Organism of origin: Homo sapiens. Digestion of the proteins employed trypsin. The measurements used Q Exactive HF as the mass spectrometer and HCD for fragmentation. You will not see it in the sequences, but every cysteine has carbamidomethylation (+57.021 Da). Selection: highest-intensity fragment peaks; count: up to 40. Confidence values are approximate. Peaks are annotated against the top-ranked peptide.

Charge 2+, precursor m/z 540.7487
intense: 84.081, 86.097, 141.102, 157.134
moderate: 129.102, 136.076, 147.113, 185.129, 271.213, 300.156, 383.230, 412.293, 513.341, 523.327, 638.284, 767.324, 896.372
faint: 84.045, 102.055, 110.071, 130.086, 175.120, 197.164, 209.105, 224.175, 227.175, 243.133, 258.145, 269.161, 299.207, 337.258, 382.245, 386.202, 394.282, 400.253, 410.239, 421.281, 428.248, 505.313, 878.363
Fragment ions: 147.113: y1 +K; 638.284: y5; 767.324: y6 +E; 896.372: y7 +E; 185.129: b2 +AL; 129.102: y1-18; 130.086: y1-17; 258.145: y2-17; 386.202: y3-18; 878.363: y7-18; 157.134: a2; 84.045: immonium E-18; 84.081: immonium K-17; 86.097: immonium L/I; 102.055: immonium E
Possible sequences:
1) ALEEAM(+31.99)EQK (confidence 90%)
Modifications: dioxidation on M6 | Formula: C43H73N11O19S | Theoretical neutral mass: 1079.4805 Da | Mass error: +2.2 ppm | Matched intensity: 54% | Backbone bonds with an ion: 4 of 8 | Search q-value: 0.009 | From protein: Myosin-9 (MYH9, P35579) | Residues: 1484-1492 | Taxon: Homo sapiens